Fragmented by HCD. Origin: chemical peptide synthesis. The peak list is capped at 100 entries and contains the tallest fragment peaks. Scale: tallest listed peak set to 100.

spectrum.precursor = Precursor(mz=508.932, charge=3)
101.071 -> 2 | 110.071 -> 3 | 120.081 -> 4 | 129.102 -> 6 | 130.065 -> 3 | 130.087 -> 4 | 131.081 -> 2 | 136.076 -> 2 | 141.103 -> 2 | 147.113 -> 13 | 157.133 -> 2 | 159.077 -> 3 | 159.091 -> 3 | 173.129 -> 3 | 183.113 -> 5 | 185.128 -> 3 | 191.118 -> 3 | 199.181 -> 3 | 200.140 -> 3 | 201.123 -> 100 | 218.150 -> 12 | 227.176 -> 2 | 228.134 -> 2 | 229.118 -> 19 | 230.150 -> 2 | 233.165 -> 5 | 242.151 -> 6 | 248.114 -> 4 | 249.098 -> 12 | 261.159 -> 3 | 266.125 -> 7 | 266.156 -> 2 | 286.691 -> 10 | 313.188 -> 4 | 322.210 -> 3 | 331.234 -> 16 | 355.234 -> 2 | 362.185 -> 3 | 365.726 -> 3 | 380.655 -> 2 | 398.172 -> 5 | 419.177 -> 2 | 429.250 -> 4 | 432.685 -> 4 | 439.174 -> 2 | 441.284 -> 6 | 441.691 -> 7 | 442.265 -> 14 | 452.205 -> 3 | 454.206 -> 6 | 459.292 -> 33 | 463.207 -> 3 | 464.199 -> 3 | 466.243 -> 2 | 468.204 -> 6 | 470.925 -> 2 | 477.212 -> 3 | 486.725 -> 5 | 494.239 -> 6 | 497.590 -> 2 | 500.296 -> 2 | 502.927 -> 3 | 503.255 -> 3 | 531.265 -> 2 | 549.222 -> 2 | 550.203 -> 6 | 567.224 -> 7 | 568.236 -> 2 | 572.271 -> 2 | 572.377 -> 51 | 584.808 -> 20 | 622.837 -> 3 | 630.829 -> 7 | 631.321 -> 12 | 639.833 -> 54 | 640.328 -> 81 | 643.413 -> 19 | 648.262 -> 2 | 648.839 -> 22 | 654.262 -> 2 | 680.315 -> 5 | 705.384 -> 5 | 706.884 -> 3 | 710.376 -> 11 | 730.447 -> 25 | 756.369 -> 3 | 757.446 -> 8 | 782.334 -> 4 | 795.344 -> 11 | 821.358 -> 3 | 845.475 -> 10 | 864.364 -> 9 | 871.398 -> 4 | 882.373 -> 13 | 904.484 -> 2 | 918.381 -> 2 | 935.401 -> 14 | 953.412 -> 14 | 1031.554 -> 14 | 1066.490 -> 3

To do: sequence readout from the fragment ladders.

The precursor has m/z 508.932 and charge 3+, which gives a neutral mass of 1523.774 Da.

y series, read from the C-terminus, beginning at water plus a proton (19.018):
y1 147.113: +128.095 = K
y2 218.150: +71.037 = A
y3 331.234: +113.084 = L/I
y4 459.292: +128.058 = Q
y5 572.377: +113.085 = L/I
y6 643.413: +71.036 = A
y7 730.447: +87.034 = S
y8 845.475: +115.028 = D
y9 1031.554: +186.079 = W
MH+ - last y ion: 493.23 = a gap (residues unknown)

b-ion series, N-terminus onward, starting at 1.007 (a proton):
b2 229.118: +228.111 = possibly D + L/I, or E + V, or M + P
b4 494.239: +265.121 = possibly H + Q
b5 680.315: +186.076 = W
b6 795.344: +115.029 = D
b7 882.373: +87.029 = S
b8 953.412: +71.039 = A
b9 1066.490: +113.078 = L/I

Combined: [228.111][265.121]WDSALQLAK. These steps give only the mass of each gap. L = Leu or Ile.

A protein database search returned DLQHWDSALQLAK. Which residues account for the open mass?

228.111 Da is DL, whose residues add up to 228.111.
265.121 Da is QH, whose residues add up to 265.117.
Its calculated mass is 1523.773 Da, and the precursor gives 1523.774.

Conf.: very high
Ions assigned: 201.123 [a2+], 640.328 [y11-NH3++], 639.833 [y11-H2O++], 572.377 [y5+], 459.292 [y4+], 730.447 [y7+], 648.839 [y11++], 584.808 [y10++], 229.118 [b2+], 643.413 [y6+], 331.234 [y3+], 935.401 [b8-H2O+], 442.265 [y4-NH3+], 1031.554 [y9+], 953.412 [b8+], 147.113 [y1+], 882.373 [b7+], 218.150 [y2+], 795.344 [b6+], 286.691 [y5++], 845.475 [y8+], 864.364 [b7-H2O+], 441.691 [b7++], 266.125 [QH internal], 242.151 [LQ internal], 129.102 [y1-H2O+], 494.239 [b4+], 441.284 [y4-H2O+], 468.204 [b8-H2O++], 680.315 [b5+], 705.384 [y12++], 398.172 [b6++], 432.685 [b7-H2O++], 313.188 [ALQ internal], 130.087 [y1-NH3+], 110.071 [imm(H)], 159.091 [imm(W)], 365.726 [y7++], 502.927 [p-H2O+++], 503.255 [p-NH3+++], 1066.490 [b9+], 477.212 [b8++], 159.077 [SA internal], 452.205 [QHW internal], 200.140 [y2-H2O+], 185.128 [AL internal], 322.210 [y6++], 131.081 [SA-CO internal], 157.133 [AL-CO internal], 439.174 [HWD internal], 355.234 [LQL internal], 466.243 [a4+], 230.150 [y4++], 101.071 [imm(Q)]